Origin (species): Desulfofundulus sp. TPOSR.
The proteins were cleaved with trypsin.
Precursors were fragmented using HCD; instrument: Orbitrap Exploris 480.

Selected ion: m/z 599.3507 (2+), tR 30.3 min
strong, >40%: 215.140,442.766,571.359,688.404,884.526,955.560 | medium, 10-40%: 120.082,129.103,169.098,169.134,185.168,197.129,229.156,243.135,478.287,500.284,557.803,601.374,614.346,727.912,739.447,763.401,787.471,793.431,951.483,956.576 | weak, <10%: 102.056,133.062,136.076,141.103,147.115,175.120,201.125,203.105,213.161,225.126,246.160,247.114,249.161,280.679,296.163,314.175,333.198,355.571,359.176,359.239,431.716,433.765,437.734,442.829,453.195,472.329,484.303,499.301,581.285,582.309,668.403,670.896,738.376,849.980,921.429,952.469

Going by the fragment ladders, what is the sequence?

From precursor m/z 599.3507 and charge 2+, the neutral mass comes to 1196.687 Da.

y series, C-terminal residue first, counted from water plus a proton (19.018):
y1 175.120: +156.102 = R
y2 246.160: +71.040 = A
y3 359.239: +113.079 = L/I
y4 472.329: +113.090 = L/I
y5 601.374: +129.045 = E
y6 688.404: +87.030 = S
y7 787.471: +99.067 = V
y8 884.526: +97.055 = P
y9 955.560: +71.034 = A
Final y -> MH+: 242.13 = possibly E + L/I, or K + N

b series | from N-terminus | start H+ (1.007):
b2 243.135: +242.128 = possibly E + L/I, or K + N
b3 314.175: +71.040 = A

What the steps support is <gap 242.128>APVSELLAR; they leave the rest open. Mass does not tell L from I, so L stands for either.

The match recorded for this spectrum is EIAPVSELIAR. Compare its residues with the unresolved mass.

EI weighs 242.127, for the gap of 242.128.
The whole peptide comes to 1196.676 Da, against 1196.687 measured.

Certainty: confident
Fragment ions:
y1 +R 175.120
y2 +A 246.160
y3 +I 359.239
y4 +L 472.329
y5 +E 601.374
y6 +S 688.404
y7 +V 787.471
y8 +P 884.526
y8++ 442.766
y9 +A 955.560
y9++ 478.287
b2 +EI 243.135
b3 +A 314.175
y8-H2O++ 433.765
b2-H2O 225.126
b3-H2O 296.163
a1 102.056
a2 215.140
internal AP-CO 141.103
internal AP 169.098
internal PV-CO 169.134
internal PV 197.129